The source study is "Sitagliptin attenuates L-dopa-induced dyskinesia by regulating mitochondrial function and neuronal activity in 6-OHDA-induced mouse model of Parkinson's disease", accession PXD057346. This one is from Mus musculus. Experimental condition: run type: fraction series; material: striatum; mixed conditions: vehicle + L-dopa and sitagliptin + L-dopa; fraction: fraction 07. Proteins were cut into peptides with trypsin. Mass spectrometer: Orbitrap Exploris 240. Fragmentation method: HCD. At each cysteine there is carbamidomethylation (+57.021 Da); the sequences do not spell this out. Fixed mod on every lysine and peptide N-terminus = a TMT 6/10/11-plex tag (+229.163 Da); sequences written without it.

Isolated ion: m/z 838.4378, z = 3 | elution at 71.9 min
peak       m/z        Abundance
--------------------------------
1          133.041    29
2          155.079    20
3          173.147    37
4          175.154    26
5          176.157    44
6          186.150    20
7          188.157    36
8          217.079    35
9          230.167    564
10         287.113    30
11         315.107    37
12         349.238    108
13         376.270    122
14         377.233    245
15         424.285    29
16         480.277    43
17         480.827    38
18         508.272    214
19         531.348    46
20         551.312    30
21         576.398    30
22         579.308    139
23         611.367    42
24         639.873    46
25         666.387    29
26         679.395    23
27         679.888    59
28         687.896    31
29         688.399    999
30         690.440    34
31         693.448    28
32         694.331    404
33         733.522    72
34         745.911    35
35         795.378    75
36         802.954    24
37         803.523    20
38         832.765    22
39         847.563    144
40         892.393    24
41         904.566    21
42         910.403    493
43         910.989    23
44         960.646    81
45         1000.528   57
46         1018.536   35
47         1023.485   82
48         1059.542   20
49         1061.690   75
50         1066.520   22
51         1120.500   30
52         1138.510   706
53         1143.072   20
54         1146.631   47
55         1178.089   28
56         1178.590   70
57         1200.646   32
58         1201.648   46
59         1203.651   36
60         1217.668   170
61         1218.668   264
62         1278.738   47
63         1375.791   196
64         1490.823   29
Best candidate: FMADTDLDPGCTLNKK
Conf.: 0.99
PTMs: only the fixed ones; Formula: C101[13C]12H184N23[15N]3O33S2; Explained intensity: 81%; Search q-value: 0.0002; Protein match: Threonine--tRNA ligase 1, cytoplasmic (Tars1, Q9D0R2); Residues: 645-660; Neutral mass: 2512.292 Da; Residues the ladder does not order: none
Interpreted peaks: 133.041 imm. C(cam), 155.079 internal PG, 217.079 internal DT, 230.167 intact tag, 315.107 internal PGC, 349.238 a1+, 376.270 y1+, 377.233 b1+, 424.285 y3++, 480.277 a2+, 480.827 y4++, 508.272 b2+, 531.348 y5++, 551.312 a3+, 579.308 b3+, 611.367 y6++, 639.873 y7++, 679.395 y8-H2O++, 679.888 y8-NH3++, 688.399 y8++, 694.331 b4+, 733.522 y2+, 745.911 y9++, 795.378 b5+, 832.765 parent-NH3+++, 847.563 y3+, 892.393 b6-H2O+, 910.403 b6+, 960.646 y4+, 1023.485 b7+, 1061.690 y5+, 1120.500 b8-H2O+, 1138.510 b8+, 1278.738 y7+, 1375.791 y8+, 1490.823 y9+